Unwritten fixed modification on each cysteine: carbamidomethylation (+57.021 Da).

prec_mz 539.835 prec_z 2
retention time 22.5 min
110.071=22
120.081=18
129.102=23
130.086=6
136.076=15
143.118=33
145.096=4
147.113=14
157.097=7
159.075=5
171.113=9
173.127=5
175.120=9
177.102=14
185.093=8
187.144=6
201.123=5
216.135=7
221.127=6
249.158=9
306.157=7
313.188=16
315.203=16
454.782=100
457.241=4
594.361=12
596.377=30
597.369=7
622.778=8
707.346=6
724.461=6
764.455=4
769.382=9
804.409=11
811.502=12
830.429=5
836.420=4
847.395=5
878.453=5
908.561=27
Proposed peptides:
1. GLPSKPALPAK, probability 99%
Modifications: none; Elemental formula: C50H87N13O13; Monoisotopic mass: 1077.6546 Da; Share of listed intensity explained: 62%; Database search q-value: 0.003; Protein: 182 kDa tankyrase-1-binding protein (Tnks1bp1, P58871); Protein positions: 46-56; Taxon: Mus musculus; Observed mass: 1077.655 Da; Residues whose order the peaks leave open: G1-L2, S4-K5, P6-L8, P9-A10
Assigned peaks:
| m/z | ion |
|---|---|
| 129.102 | y1-H2O |
| 130.086 | y1-NH3 |
| 143.118 | a2 |
| 147.113 | y1 |
| 157.097 | internal-PS-CO |
| 171.113 | b2 |
| 185.093 | internal-PS |
| 201.123 | y2-NH3 |
| 216.135 | internal-SK |
| 313.188 | internal-PSK |
| 315.203 | y3 |
| 454.782 | y9(2+) |
| 594.361 | internal-PSKPAL |
| 596.377 | y6 |
| 811.502 | y8 |
| 908.561 | y9 |

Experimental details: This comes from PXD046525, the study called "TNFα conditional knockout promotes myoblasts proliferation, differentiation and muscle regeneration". The sample was taken from Mus musculus. Experimental condition: material: primary myoblasts; genotype: floxed control (Tnf flox); time: 2 days differentiation; extract: nuclear protein fraction. The digest was prepared with trypsin. Instrument: Orbitrap Exploris 480; fragmentation: HCD.